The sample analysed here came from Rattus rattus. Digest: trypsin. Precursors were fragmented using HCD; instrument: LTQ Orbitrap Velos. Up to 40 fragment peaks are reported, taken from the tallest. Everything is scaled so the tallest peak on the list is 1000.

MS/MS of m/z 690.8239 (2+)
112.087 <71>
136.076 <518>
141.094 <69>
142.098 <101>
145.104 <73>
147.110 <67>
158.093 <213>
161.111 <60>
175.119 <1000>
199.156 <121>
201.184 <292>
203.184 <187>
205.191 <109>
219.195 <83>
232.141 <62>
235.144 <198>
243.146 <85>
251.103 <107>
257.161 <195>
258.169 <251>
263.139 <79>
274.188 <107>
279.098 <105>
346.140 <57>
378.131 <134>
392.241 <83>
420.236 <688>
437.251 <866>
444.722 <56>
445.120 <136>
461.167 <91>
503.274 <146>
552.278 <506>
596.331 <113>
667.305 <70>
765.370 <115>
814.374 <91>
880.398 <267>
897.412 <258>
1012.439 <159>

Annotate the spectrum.
  175.12 y1+ +R
  274.19 y2+ +V
  437.25 y3+ +Y
  552.28 y4+ +D
  667.31 y5+ +D
  814.37 y6+ +F
  420.24 b1+ +[+304.2054]-D
  158.09 y1-NH3+
  257.16 y2-NH3+
  897.41 y7-CH4SO+
  503.27 b2-CH4SO+
  765.37 b4-CH4SO+
  880.40 b5-CH4SO+
  392.24 a1+
  235.14 internal-YV-CO
  251.10 internal-DY-CO
  263.14 internal-YV
  279.10 internal-DY
  378.13 internal-FDD
  112.09 immonium R-NH3
  136.08 immonium Y

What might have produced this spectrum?
1) [+304.2054]-DM[+15.9949]FDDYVR (almost certain)